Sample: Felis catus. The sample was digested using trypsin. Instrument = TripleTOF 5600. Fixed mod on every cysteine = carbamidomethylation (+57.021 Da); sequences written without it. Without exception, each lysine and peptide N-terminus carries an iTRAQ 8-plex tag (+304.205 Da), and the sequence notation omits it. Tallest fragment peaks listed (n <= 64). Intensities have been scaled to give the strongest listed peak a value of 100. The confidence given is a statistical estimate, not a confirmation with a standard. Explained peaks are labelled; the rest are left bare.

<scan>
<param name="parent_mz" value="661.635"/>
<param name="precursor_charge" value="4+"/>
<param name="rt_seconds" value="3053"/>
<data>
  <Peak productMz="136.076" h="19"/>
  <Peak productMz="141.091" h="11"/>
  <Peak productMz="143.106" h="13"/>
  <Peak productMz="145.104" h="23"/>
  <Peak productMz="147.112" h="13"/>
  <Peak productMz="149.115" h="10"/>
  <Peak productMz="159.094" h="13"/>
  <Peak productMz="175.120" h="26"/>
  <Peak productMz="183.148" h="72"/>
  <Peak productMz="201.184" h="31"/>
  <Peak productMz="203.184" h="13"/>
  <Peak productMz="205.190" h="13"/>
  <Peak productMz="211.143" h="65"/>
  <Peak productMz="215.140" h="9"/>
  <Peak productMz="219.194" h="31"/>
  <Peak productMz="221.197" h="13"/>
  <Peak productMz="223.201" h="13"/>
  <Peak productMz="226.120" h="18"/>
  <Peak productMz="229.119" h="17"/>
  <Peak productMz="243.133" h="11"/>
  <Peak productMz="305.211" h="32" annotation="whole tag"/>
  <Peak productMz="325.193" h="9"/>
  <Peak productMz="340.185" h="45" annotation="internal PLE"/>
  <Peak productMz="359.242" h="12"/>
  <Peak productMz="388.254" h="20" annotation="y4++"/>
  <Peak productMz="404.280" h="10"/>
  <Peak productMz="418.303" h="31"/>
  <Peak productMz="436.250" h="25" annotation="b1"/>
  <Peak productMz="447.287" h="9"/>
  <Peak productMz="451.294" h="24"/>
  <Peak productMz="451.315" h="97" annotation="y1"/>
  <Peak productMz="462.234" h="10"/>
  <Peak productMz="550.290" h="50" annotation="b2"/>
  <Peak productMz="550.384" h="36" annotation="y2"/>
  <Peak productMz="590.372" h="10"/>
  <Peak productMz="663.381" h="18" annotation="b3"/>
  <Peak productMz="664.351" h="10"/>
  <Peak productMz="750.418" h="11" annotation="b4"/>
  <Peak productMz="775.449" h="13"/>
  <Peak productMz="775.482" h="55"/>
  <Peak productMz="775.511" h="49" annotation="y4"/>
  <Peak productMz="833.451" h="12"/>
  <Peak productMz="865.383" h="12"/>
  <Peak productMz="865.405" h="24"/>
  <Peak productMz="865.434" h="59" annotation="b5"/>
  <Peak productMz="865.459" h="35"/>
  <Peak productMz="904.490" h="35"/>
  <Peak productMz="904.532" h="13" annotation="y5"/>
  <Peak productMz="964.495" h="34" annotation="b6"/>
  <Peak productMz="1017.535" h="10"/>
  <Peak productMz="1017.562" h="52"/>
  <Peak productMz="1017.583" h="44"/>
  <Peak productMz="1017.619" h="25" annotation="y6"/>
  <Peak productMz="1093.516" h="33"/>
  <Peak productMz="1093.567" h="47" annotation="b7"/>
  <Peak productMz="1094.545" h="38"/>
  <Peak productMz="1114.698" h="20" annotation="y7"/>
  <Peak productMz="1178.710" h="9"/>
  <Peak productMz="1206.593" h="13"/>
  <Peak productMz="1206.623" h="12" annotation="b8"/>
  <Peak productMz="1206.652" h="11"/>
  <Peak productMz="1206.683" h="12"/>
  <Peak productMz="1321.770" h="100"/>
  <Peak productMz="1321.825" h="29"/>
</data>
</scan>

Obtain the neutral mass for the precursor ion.
By the relation M = (m/z − 1.00728) × 4, M is 2642.511 Da.

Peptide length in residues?
Length: 18 residues.

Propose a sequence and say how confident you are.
{"MNLSDVELIPLPLEPQVK": "99%"}

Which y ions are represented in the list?
y1, y2, y4, y5, y6 and y7.

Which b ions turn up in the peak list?
b1, b2, b3, b4, b5, b6, b7 and b8.